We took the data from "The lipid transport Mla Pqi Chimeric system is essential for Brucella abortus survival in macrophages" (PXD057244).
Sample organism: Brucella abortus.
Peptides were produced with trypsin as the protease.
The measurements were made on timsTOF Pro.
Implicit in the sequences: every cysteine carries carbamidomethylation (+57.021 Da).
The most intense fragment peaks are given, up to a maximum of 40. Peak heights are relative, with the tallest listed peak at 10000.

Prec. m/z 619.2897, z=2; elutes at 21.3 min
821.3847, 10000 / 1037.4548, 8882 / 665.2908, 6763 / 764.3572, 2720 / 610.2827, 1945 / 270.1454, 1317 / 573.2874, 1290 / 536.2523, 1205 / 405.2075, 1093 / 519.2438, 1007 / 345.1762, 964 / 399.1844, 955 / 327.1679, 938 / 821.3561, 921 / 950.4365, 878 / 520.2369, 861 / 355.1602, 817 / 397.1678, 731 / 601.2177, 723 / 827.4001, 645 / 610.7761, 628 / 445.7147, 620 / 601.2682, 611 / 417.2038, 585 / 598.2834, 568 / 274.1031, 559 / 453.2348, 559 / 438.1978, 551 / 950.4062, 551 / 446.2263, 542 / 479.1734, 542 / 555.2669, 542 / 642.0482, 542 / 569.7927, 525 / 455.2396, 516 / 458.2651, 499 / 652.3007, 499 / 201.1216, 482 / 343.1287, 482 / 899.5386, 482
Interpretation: SLSEGVEMTER (99%)
Molecular formula: C49H84N14O21S
Calculated monoisotopic mass: 1236.5656 Da
Precursor mass error: -0.6 ppm
Share of listed intensity explained: 72%
Bond coverage: 7 of 10
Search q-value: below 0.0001
Source protein: Protein GrpE (grpE, Q57FK5)
Location: 132-142
Organism: Brucella abortus
Precursor neutral mass: 1236.565 Da
Peaks accounted for:
mz,ion
405.21,y3
536.25,y4
665.29,y5
764.36,y6
821.38,y7
950.44,y8
1037.45,y9
201.12,b2
417.20,b4
573.29,b6
270.15,b3-H2O
399.18,b4-H2O
555.27,b6-H2O
610.28,prec-H2O 2+
610.78,prec-NH3 2+
274.10,int. SEG